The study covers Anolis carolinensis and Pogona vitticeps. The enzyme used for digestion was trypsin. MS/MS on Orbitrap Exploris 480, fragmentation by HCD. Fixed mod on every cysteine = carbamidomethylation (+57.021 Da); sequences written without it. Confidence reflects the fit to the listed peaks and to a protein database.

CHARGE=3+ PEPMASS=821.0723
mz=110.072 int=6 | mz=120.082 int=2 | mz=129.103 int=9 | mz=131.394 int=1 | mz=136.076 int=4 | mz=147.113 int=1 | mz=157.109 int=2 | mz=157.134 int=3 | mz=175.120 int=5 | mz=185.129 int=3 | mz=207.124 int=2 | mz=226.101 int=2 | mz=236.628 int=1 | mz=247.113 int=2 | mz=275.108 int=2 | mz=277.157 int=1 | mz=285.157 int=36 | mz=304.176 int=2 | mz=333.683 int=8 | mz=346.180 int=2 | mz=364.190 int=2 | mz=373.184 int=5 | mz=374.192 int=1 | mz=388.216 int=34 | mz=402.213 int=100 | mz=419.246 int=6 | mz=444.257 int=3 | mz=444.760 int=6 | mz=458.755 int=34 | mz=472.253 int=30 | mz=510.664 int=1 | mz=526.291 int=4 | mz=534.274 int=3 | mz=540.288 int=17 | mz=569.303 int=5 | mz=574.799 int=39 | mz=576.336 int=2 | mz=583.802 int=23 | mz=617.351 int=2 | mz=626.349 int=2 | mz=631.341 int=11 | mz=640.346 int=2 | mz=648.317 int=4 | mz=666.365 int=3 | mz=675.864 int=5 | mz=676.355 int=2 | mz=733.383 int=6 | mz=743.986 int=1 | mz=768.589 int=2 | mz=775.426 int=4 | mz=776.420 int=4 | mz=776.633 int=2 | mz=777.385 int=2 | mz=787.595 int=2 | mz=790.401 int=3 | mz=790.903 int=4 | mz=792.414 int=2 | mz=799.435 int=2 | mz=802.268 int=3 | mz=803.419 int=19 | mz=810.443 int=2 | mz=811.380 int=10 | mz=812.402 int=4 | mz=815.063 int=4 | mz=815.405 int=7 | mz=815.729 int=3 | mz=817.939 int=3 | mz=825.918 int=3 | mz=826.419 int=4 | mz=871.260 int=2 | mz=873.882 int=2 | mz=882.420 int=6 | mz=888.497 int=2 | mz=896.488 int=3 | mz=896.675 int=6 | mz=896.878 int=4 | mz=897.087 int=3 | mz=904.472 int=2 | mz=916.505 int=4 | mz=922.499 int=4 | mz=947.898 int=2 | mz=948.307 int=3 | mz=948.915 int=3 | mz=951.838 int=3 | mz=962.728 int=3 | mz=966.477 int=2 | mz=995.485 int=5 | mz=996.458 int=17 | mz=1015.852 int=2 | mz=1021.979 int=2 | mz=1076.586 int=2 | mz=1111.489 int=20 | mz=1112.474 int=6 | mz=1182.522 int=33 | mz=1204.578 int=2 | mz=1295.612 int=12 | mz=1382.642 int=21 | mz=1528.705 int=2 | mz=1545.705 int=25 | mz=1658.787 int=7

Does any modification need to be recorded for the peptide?
No modifications to list.

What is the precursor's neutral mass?
2460.195 Da, i.e. (m/z − 1.00728) × 3.

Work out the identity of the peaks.
175.120 y1
419.246 y3
534.274 y4
648.317 y5
811.380 y6
882.420 y7
996.458 y8
1111.489 y9
1182.522 y10
1295.612 y11
1382.642 y12
1545.705 y13
1658.787 y14
995.485 y17++
373.184 b3
472.253 b4
236.628 b4++
569.303 b5
285.157 b5++
666.365 b6
333.683 b6++
803.419 b7
402.213 b7++
916.505 b8
458.755 b8++
540.288 b9++
583.802 b10++
640.346 b11++
675.864 b12++
733.383 b13++
790.401 b14++
825.918 b15++
1021.979 b18++
157.109 y1-H2O
574.799 b10-H2O++
631.341 b11-H2O++
444.257 a4
775.426 a7
815.063 p-H2O+++
815.405 p-NH3+++
157.134 int(IA-CO)
185.129 int(IA)
277.157 int(IY)
346.180 int(IYS-H2O)
364.190 int(IYS)
110.072 Imm-H
136.076 Imm-Y
790.903 b14++ 13C
826.419 b15++ 13C

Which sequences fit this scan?
RSEVPPHIYSIADNAYNDMLR, probability 0.99

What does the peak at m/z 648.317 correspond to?
Ion y5 is the peak at m/z 648.317: the last 5 residues (NDMLR), charge 1+.

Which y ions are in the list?
y1, y3, y4, y5, y6, y7, y8, y9, y10, y11, y12, y13, y14 and y17.

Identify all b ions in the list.
b3, b4, b5, b6, b7, b8, b9, b10, b11, b12, b13, b14, b15 and b18.

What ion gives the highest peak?
m/z 402.213 corresponds to b7++, i.e. the first 7 residues (RSEVPPH), charge 2+.